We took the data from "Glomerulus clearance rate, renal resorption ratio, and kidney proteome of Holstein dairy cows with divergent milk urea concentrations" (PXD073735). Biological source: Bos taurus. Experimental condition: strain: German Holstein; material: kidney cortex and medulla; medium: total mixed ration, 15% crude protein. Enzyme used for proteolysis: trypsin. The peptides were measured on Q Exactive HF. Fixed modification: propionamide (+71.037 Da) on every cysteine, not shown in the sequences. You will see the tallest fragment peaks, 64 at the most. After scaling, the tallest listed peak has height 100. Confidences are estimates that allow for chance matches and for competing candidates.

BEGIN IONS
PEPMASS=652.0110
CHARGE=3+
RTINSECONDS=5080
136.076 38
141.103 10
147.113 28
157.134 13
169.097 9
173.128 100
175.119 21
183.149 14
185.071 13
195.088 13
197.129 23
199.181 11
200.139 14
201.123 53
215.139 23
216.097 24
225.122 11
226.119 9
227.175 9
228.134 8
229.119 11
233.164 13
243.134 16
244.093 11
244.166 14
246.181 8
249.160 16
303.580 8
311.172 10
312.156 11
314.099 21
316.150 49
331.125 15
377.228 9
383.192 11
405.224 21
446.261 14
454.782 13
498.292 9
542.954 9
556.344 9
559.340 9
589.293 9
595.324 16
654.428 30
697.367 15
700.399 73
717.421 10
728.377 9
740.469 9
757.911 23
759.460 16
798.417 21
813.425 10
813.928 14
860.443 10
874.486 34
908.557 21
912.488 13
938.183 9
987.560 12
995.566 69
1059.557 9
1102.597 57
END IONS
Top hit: (pyro)-QLSQDPIGHPIMHLSGIK
Conf.: 0.90
Close rivals: none close
Mods: cyclisation to pyroglutamate on the N-terminus
Molecular formula: C87H140N24O25S
Monoisotopic mass: 1953.0142 Da
Explained intensity: 27%
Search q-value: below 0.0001
Protein's organism: Bos taurus
Measured neutral mass: 1953.011 Da
Order taken from the database: Q1-L2, P6-I7, G8-H9, P10-I17
Fragment matches:
147.113 → y1
995.566 → y9
498.292 → y9++
595.324 → y11++
700.399 → y13++
757.911 → y14++
225.122 → b2
312.156 → b3
813.425 → y15-NH3++
197.129 → a2
331.125 → internal-SQD
383.192 → internal-DPIG
405.224 → internal-PIGH
813.928 → y15-NH3++ iso1
Probable second peptide in the scan: SLDLDSIIAEVK/2 at m/z 651.86, with b2 201.123, y2 246.181, b3 316.150, y4 446.261, y7 759.460, y8 874.486, y10 1102.597